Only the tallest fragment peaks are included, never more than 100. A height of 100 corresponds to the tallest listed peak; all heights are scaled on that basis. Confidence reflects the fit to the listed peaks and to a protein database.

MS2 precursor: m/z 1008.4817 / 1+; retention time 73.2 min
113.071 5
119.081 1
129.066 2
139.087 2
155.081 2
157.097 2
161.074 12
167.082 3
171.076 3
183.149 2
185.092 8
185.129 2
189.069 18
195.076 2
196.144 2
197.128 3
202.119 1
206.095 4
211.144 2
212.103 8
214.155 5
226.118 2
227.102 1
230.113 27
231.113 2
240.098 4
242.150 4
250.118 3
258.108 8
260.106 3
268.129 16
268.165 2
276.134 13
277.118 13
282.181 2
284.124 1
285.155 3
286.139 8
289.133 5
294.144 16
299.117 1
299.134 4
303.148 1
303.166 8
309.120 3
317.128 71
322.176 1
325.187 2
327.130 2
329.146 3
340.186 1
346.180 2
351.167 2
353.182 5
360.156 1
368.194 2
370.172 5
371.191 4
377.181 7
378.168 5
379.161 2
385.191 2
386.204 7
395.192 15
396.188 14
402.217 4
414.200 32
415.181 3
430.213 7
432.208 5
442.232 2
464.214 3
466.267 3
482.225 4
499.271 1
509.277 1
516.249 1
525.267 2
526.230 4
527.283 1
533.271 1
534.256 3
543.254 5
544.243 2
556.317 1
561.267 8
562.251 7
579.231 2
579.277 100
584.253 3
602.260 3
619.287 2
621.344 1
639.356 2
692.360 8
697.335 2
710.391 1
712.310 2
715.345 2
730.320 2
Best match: GMQIPSTQF - 99%
Chemical formula: C44H69N11O14S; Error: -0.2 ppm; Share of listed intensity explained: 68%; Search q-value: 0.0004; Protein match: Catenin beta-1 (CTNNB1, P35222); Stretches of unproven order: G1-M2, Q8-F9
Labelled peaks: {"internal-PS-CO": 157.097, "a(2)": 161.074, "internal-PS-H2O": 167.082, "internal-IP-CO": 183.149, "internal-PS": 185.092, "b(2)": 189.069, "internal-TQ-CO": 202.119, "internal-IP": 211.144, "internal-TQ-H2O": 212.103, "internal-QI-CO": 214.155, "internal-TQ": 230.113, "internal-QI": 242.150, "internal-MQ": 260.106, "internal-PST-H2O": 268.129, "y(2)-H2O": 276.134, "internal-PST": 286.139, "a(3)": 289.133, "y(2)": 294.144, "b(3)": 317.128, "y(3)-H2O": 377.181, "y(3)": 395.192, "a(4)": 402.217, "internal-PSTQ": 414.200, "b(4)": 430.213, "y(4)-H2O": 464.214, "y(4)": 482.225, "y(5)-H2O": 561.267, "y(5)-NH3": 562.251, "y(5)": 579.277, "y(6)": 692.360, "b(7)-H2O": 697.335, "b(7)": 715.345}

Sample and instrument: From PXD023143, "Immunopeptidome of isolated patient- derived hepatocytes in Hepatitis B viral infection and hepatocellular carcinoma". The sample was obtained from Homo sapiens. Recorded for this sample: extract: HLA-I bound peptides (immunoprecipitation). Proteolytic digestion was not part of the sample preparation. MS instrument: Orbitrap Fusion Lumos | fragmentation: HCD.